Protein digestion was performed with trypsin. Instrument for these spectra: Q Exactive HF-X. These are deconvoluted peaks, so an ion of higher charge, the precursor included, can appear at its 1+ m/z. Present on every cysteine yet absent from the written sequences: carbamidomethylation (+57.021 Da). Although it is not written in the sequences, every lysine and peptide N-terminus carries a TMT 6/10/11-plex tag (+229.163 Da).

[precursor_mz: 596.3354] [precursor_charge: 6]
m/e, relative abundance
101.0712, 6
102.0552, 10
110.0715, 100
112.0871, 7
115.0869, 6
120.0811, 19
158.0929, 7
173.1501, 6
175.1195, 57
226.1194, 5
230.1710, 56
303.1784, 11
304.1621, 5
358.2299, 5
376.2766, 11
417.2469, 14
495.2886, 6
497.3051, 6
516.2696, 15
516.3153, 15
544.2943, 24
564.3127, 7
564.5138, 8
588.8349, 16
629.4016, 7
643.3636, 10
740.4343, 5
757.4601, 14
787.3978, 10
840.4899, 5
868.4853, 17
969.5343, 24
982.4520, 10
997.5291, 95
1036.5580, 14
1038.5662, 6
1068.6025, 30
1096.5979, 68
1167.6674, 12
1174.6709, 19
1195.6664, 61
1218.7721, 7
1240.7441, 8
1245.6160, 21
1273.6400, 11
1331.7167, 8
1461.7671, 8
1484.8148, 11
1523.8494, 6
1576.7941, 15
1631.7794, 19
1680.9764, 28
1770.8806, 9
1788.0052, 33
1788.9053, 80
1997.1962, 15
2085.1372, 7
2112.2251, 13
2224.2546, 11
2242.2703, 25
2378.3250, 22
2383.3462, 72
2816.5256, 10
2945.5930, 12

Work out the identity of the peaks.
101.07 immonium Q, 102.06 immonium E, 110.07 immonium H, 112.09 immonium R-NH3, 158.09 y1-NH3+, 175.12 y1+, 226.12 int(QP), 230.17 intact tag, 304.16 y2+, 417.25 y3+, 497.31 b2-NH3+, 516.32 y4+, 629.40 y5+, 740.43 y6-NH3+, 757.46 y6+, 840.49 a5+, 868.49 b5+, 969.53 a6+, 997.53 b6+, 1068.60 a7+, 1096.60 b7+, 1167.67 a8+, 1195.67 b8+, 1461.77 b10+, 1576.79 b11+, 1997.20 y13+, 2112.23 y14+, 2224.25 y15-NH3+, 2378.33 y16+, 2816.53 b18+, 2945.59 y21-NH3+

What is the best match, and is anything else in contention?
RQPQEEVVHEDQGKKPQDQLVIER (98%)

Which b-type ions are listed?
b5, b6, b7, b8, b10, b11 and b18.

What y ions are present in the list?
y1, y2, y3, y4, y5, y6, y13, y14 and y16.

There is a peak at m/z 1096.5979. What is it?
m/z 1096.5979: b7+, the first 7 residues (RQPQEEV), charge 1+.

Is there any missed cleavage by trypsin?
Total missed: 2 (after R1 and K14).